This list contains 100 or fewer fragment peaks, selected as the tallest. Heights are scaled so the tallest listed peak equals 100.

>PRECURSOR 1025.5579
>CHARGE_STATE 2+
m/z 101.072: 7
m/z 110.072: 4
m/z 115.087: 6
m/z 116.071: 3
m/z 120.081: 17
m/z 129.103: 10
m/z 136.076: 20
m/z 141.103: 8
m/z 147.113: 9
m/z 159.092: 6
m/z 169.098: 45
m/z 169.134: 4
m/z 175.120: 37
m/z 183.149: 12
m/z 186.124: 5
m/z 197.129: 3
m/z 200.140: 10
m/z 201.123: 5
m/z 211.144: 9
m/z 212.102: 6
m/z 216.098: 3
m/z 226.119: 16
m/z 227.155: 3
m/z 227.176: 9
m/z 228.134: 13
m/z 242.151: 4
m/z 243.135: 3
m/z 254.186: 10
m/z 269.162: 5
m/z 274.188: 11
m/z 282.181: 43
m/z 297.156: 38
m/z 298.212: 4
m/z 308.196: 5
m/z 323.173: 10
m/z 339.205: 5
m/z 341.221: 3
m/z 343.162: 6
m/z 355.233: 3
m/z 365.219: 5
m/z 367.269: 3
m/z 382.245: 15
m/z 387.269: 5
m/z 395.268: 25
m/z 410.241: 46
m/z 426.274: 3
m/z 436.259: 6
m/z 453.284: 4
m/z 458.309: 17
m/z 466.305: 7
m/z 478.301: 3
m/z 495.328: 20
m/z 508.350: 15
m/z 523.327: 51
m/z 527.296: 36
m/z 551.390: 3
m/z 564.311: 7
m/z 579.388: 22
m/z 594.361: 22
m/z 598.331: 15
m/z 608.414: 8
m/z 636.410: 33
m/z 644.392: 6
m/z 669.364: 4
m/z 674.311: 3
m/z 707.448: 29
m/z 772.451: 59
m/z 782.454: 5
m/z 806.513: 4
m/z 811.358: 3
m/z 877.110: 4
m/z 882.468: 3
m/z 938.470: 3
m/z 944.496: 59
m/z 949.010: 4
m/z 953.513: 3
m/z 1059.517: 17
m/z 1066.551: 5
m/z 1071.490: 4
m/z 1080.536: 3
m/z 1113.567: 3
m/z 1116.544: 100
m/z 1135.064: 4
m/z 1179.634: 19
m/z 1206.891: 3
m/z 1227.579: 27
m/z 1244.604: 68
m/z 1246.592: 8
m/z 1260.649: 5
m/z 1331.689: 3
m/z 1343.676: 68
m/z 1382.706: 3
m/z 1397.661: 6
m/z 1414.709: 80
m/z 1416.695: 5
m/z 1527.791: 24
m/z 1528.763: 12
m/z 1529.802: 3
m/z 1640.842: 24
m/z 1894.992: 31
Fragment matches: 175.120 is y(1) +R; 274.188 is y(2) +V; 387.269 is y(3) +L; 458.309 is y(4) +A; 644.392 is y(5) +W; 772.451 is y(7) +GA; 944.496 is y(9) +GD; 1059.517 is y(10) +D; 1116.544 is y(11) +G; 1244.604 is y(12) +Q; 1343.676 is y(13) +V; 1414.709 is y(14) +A; 1527.791 is y(15) +L; 226.119 is b(3) +GAP; 297.156 is b(4) +A; 410.241 is b(5) +I; 523.327 is b(6) +L; 636.410 is b(7) +L; 707.448 is b(8) +A; 806.513 is b(9) +V; 1227.579 is y(12)-17; 1260.649 is b(14)-18; 101.072 is a(2); 269.162 is a(4); 382.245 is a(5); 495.328 is a(6); 608.414 is a(7); 141.103 is int. AP-28; 169.098 is int. AP; 200.140 is int. VQ-28; 227.176 is int. IL; 228.134 is int. VQ; 282.181 is int. PAI; 298.212 is int. AIL; 395.268 is int. PAIL; 508.350 is int. PAILL; 579.388 is int. PAILLA; 159.092 is immonium W
Peptide matches:
1. GAPAILLAVQGDGDGAWALVR | almost certain, 99%
Mods: none
Calculated mass: 2049.1007 Da
Mass error: +0.3 ppm
Matched intensity: 70%
Bond coverage: 16 of 20
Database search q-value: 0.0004
Protein: ER membrane protein complex subunit 1 (Tb04.5E12.1170, Q57ZY7)
Protein positions: 299-319
Neutral mass: 2049.101 Da
Residues the ladder does not order: G1-P3, G13-D14, G15-A16

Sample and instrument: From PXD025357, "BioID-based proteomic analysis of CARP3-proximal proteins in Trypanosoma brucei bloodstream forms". The sample analysed here came from Trypanosoma brucei. Sample conditions: material: cells; time: bloodstream form. The digesting enzyme was trypsin. Instrument = Q Exactive. Multiply charged fragments may be listed at their singly charged m/z, since the data were charge-deconvoluted.